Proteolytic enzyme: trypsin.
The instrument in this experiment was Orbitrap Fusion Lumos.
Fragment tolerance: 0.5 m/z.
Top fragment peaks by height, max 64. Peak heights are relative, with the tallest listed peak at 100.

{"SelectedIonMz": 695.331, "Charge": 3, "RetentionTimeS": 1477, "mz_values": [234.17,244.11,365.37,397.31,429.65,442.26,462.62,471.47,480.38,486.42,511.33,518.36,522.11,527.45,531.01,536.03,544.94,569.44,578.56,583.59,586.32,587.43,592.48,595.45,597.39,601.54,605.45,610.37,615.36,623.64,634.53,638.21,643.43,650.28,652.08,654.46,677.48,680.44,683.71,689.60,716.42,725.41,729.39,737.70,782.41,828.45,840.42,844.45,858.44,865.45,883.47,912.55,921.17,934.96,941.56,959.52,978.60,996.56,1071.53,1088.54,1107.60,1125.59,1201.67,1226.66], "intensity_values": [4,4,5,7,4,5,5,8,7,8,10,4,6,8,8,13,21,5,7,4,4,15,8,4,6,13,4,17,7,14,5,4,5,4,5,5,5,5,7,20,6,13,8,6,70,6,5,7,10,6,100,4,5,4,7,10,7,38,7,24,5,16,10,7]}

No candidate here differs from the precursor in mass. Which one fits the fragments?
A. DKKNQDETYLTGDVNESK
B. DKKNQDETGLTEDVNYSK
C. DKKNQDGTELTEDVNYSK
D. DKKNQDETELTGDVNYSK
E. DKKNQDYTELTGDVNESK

Choose D, DKKNQDETELTGDVNYSK.

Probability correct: 0.98
Interpreted peaks: 234.17 = y_2; 397.31 = y_3; 511.33 = y_4; 610.37 = y_5; 725.41 = y_6; 782.41 = y_7; 883.47 = y_8; 442.26 = y_8++; 996.56 = y_9; 1125.59 = y_10; 1226.66 = y_11; 921.17 = y_16++; 244.11 = b_2; 486.42 = b_4; 729.39 = b_6; 365.37 = b_6++; 858.44 = b_7; 959.52 = b_8; 480.38 = b_8++; 1088.54 = b_9; 544.94 = b_9++; 1201.67 = b_10; 601.54 = b_10++; 680.44 = b_12++; 844.45 = b_15++; 865.45 = y_8-H2O; 1107.60 = y_10-H2O; 597.39 = b_5-NH3; 840.42 = b_7-H2O; 941.56 = b_8-H2O; 471.47 = b_8-H2O++; 1071.53 = b_9-NH3; 536.03 = b_9-H2O++; 592.48 = b_10-H2O++; 689.60 = precursor-H2O+++